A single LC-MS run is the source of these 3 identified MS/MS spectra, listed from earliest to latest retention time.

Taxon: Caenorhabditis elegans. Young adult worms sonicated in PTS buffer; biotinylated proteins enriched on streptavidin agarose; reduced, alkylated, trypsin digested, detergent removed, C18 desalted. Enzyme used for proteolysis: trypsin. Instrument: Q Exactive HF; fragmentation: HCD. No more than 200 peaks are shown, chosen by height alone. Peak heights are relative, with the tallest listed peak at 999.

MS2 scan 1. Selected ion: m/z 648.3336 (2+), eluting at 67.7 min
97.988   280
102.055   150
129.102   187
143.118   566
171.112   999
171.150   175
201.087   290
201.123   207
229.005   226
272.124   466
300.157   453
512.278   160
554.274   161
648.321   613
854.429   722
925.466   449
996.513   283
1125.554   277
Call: VAEAAGLGDHIDK
Certainty: 0.90
Alternatives: none in contention
Peaks accounted for: 171.11: b2; 854.43: y8; 143.12: a2; 272.12: internal AEA; 300.16: b3; 925.47: y9; 201.09: internal AE; 996.51: y10; 1125.55: y11; 129.10: y1-H2O; 554.27: y11-H2O 2+; 512.28: y4; 102.06: immonium E

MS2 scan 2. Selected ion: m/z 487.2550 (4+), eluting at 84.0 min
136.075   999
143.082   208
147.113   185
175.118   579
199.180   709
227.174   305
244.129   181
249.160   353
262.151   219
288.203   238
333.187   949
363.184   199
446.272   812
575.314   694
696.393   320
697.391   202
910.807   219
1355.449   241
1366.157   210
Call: DKLAHPPPLSEGEELASR
Certainty: 0.90
Alternatives: none in contention
Peaks accounted for: 333.19: y3; 446.27: y4; 575.31: y5; 175.12: y1; 262.15: y2; 244.13: b2

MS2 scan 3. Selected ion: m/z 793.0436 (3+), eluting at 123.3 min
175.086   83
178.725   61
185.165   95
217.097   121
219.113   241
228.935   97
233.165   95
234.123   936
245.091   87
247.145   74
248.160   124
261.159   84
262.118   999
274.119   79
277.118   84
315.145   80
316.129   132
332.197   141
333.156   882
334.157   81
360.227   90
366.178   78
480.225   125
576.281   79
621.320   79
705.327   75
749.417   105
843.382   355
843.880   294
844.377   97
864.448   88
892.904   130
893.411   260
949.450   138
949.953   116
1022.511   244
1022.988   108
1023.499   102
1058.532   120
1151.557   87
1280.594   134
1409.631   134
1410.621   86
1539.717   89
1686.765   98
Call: NFAFIVFEEEESADKASSQTK
Certainty: 0.99
Alternatives: none in contention
Peaks accounted for: 262.12: b2; 234.12: a2; 333.16: b3; 843.38: y15 2+; 843.88: y15 2+ M+1; 893.41: y16 2+ M+1; 1022.51: y10; 219.11: internal FA; 332.20: internal AFI; 949.45: y17 2+; 1280.59: y12; 1409.63: y13; 316.13: b3-NH3; 892.90: y16 2+; 480.23: b4; 248.16: y2; 949.95: y17 2+ M+1; 1022.99: y18 2+; 749.42: y7; 844.38: y15 2+ M+2; 233.17: internal FI-CO; 360.23: internal FIV; 864.45: y8; 1151.56: y11; 245.09: b2-NH3; 261.16: internal FI; 277.12: internal FE; 334.16: b3 M+1; 315.15: b3-H2O; 621.32: y6; 576.28: y11 2+; 366.18: internal FAF; 705.33: y13 2+; 247.15: internal VF